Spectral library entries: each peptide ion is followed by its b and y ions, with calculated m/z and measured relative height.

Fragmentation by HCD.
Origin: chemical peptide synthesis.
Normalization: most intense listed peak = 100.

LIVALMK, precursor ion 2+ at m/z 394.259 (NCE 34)
147.113 | 51 [y1+]
227.175 | 29 [b2+]
278.153 | 100 [y2+]
326.244 | 3 [b3+]
391.237 | 46 [y3+]
397.281 | 8 [b4+]
462.274 | 47 [y4+]
561.343 | 80 [y5+]
674.427 | 17 [y6+]

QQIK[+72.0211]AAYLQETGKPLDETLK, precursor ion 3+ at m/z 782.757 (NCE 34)
147.113 | 35 [y1+]
257.124 | 19 [b2+]
260.197 | 18 [y2+]
370.208 | 15 [b3+]
490.287 | 16 [y4+]
605.314 | 18 [y5+]
815.451 | 100 [y7+]
817.935 | 17 [y14++]
853.454 | 22 [y15++]
888.973 | 33 [y16++]
943.546 | 10 [y8+]
989.031 | 15 [y17++]
1000.567 | 25 [y9+]
1101.615 | 30 [y10+]
1230.658 | 33 [y11+]
1358.716 | 23 [y12+]
1471.800 | 15 [y13+]

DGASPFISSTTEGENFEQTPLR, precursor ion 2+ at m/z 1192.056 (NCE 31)
173.056 | 5 [b2+]
175.119 | 66 [y1+]
244.093 | 35 [b3+]
288.203 | 4 [y2+]
331.125 | 25 [b4+]
385.256 | 98 [y3+]
428.178 | 17 [b5+]
486.303 | 27 [y4+]
575.246 | 55 [b6+]
614.362 | 27 [y5+]
688.330 | 63 [b7+]
743.405 | 28 [y6+]
775.362 | 5 [b8+]
862.394 | 6 [b9+]
890.473 | 18 [y7+]
1004.516 | 21 [y8+]
1026.997 | 11 [y18++]
1070.513 | 13 [y19++]
1106.032 | 10 [y20++]
1133.559 | 19 [y9+]
1190.580 | 50 [y10+]
1319.623 | 13 [y11+]
1379.596 | 3 [b14+]
1420.670 | 50 [y12+]
1521.718 | 17 [y13+]
1608.750 | 48 [y14+]
1695.782 | 100 [y15+]
1808.866 | 18 [y16+]
1955.935 | 1 [y17+]

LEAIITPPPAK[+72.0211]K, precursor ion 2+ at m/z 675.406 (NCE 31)
147.113 | 36 [y1+]
243.134 | 68 [b2+]
314.171 | 67 [b3+]
347.229 | 6 [y2+]
355.216 | 9 [y6++]
405.740 | 1 [y7++]
427.255 | 29 [b4+]
515.319 | 7 [y4+]
602.353 | 1 [b11++]
612.372 | 18 [y5+]
641.387 | 4 [b6+]
709.424 | 100 [y6+]
810.472 | 44 [y7+]
923.556 | 17 [y8+]
1036.640 | 6 [y9+]
1107.677 | 3 [y10+]
1236.720 | 2 [y11+]

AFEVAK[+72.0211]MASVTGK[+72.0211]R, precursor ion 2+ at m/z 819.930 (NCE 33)
175.119 | 100 [y1+]
219.113 | 17 [b2+]
348.155 | 7 [b3+]
447.224 | 8 [b4+]
533.304 | 9 [y4+]
646.356 | 9 [y11++]
719.405 | 9 [y6+]
790.442 | 19 [y7+]
921.482 | 23 [y8+]
1121.598 | 15 [y9+]
1192.635 | 14 [y10+]

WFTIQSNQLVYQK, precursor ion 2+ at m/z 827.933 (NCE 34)
147.113 | 42 [y1+]
275.171 | 27 [y2+]
334.155 | 54 [b2+]
435.203 | 62 [b3+]
438.235 | 100 [y3+]
490.264 | 5 [y8++]
537.303 | 51 [y4+]
650.387 | 16 [y5+]
778.446 | 6 [y6+]
892.489 | 20 [y7+]
979.521 | 63 [y8+]
1107.579 | 57 [y9+]
1220.663 | 32 [y10+]
1321.711 | 58 [y11+]
1468.779 | 11 [y12+]

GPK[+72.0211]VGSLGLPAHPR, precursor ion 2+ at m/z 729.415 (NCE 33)
155.081 | 4 [b2+]
175.119 | 14 [y1+]
272.172 | 19 [y2+]
355.198 | 85 [b3+]
356.205 | 12 [b7++]
409.231 | 5 [y3+]
454.266 | 11 [b4+]
511.287 | 3 [b5+]
577.320 | 39 [y5+]
690.405 | 6 [y6+]
700.904 | 3 [y13++]
711.404 | 3 [b7+]
747.426 | 38 [y7+]
860.510 | 11 [y8+]
947.542 | 15 [y9+]
1004.564 | 100 [y10+]
1103.632 | 50 [y11+]
1186.658 | 3 [b12+]
1303.748 | 9 [y12+]

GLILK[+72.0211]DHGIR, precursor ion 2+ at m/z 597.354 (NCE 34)
171.113 | 20 [b2+]
175.119 | 30 [y1+]
284.197 | 40 [b3+]
288.203 | 8 [y2+]
345.224 | 19 [y3+]
397.281 | 4 [b4+]
399.217 | 14 [y6++]
455.759 | 36 [y7++]
482.283 | 71 [y4+]
512.301 | 23 [y8++]
597.310 | 50 [y5+]
797.426 | 87 [y6+]
910.510 | 100 [y7+]
1023.595 | 30 [y8+]

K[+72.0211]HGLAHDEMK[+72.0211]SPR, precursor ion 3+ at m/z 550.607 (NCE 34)
175.119 | 32 [y1+]
272.172 | 17 [y2+]
280.164 | 3 [y4++]
290.166 | 4 [b5++]
338.182 | 85 [b2+]
345.684 | 2 [y5++]
358.696 | 19 [b6++]
359.204 | 37 [y3+]
395.204 | 10 [b3+]
416.209 | 46 [b7++]
480.730 | 33 [b8++]
508.288 | 11 [b4+]
536.248 | 41 [y8++]
546.251 | 3 [b9++]
559.320 | 45 [y4+]
571.767 | 15 [y9++]
579.325 | 43 [b5+]
628.309 | 6 [y10++]
646.309 | 4 [b10++]
656.819 | 69 [y11++]
689.825 | 3 [b11++]
690.360 | 57 [y5+]
725.349 | 37 [y12++]
819.403 | 59 [y6+]
831.411 | 3 [b7+]
934.430 | 100 [y7+]
960.453 | 4 [b8+]
1071.489 | 21 [y8+]
1091.494 | 4 [b9+]
1142.526 | 11 [y9+]
1255.610 | 3 [y10+]
1312.631 | 3 [y11+]

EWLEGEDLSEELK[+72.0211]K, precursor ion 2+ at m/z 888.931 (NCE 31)
147.113 | 54 [y1+]
316.129 | 100 [b2+]
347.229 | 34 [y2+]
429.213 | 39 [b3+]
460.313 | 40 [y3+]
558.256 | 15 [b4+]
589.356 | 22 [y4+]
610.306 | 8 [y10++]
718.398 | 15 [y5+]
805.430 | 37 [y6+]
859.347 | 2 [b7+]
918.514 | 20 [y7+]
1033.541 | 38 [y8+]
1162.584 | 18 [y9+]
1188.505 | 2 [b10+]
1219.605 | 62 [y10+]
1348.648 | 59 [y11+]
1461.732 | 34 [y12+]
1630.748 | 2 [b13+]

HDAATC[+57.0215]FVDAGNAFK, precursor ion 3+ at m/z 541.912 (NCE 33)
147.113 | 40 [y1+]
183.113 | 4 [y3++]
198.087 | 3 [b4++]
240.134 | 5 [y4++]
248.611 | 4 [b5++]
253.093 | 18 [b2+]
294.181 | 23 [y2+]
324.130 | 12 [b3+]
365.218 | 12 [y3+]
395.167 | 28 [b4+]
479.261 | 3 [y4+]
496.215 | 18 [b5+]
536.283 | 43 [y5+]
607.320 | 39 [y6+]
656.246 | 65 [b6+]
722.347 | 100 [y7+]
803.314 | 40 [b7+]
821.415 | 27 [y8+]
902.383 | 3 [b8+]
968.484 | 11 [y9+]
1017.409 | 3 [b9+]